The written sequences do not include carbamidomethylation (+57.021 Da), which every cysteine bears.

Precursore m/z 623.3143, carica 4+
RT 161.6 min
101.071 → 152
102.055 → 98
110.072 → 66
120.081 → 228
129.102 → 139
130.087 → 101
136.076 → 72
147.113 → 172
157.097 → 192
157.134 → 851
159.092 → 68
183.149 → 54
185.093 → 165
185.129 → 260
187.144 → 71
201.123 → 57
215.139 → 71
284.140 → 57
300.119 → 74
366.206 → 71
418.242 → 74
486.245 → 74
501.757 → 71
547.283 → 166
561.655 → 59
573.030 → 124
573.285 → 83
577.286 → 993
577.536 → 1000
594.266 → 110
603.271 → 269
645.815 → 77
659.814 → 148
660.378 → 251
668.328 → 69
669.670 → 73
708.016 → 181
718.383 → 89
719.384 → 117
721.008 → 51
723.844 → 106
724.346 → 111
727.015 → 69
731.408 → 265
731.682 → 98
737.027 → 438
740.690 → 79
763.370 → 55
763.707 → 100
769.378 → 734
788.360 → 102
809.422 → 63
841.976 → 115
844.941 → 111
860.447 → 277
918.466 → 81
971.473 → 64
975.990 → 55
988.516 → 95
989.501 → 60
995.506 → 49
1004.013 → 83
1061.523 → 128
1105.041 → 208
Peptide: AIPSDGNFAMRASALQEALERDK 99%
Elemental formula: C105H172N32O36S; Calculated monoisotopic mass: 2489.2333 Da; Precursor mass error: -2.1 ppm; Intensity explained: 71%; Source protein: Aromatic-L-amino-acid decarboxylase (DDC, P20711); Location: 208-230; Protein's organism: Homo sapiens; Precursor neutral mass: 2489.228 Da
Labelled peaks:
101.071 imm(Q)
102.055 imm(E)
120.081 imm(F)
129.102 y1-H2O
130.087 y1-NH3
147.113 y1
157.097 internal-PS-CO
157.134 a2
185.093 internal-PS
185.129 b2
300.119 internal-PSD
366.206 y6^2
418.242 y3
486.245 y8-NH3^2
547.283 y4
577.286 y21^4
577.536 y21^4+i
659.814 b13^2
669.670 y18^3
708.016 y19^3
731.408 y6
737.027 y20^3
769.378 y21^3
809.422 y14^2
844.941 y15^2
860.447 y7
971.473 y8-NH3
1004.013 y18^2
1061.523 y19^2
1105.041 y20^2

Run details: Source organism: Homo sapiens. Sample details: method: Q Exactive, LC-MS/MS. The digest was prepared with trypsin. Fragmentation method: HCD.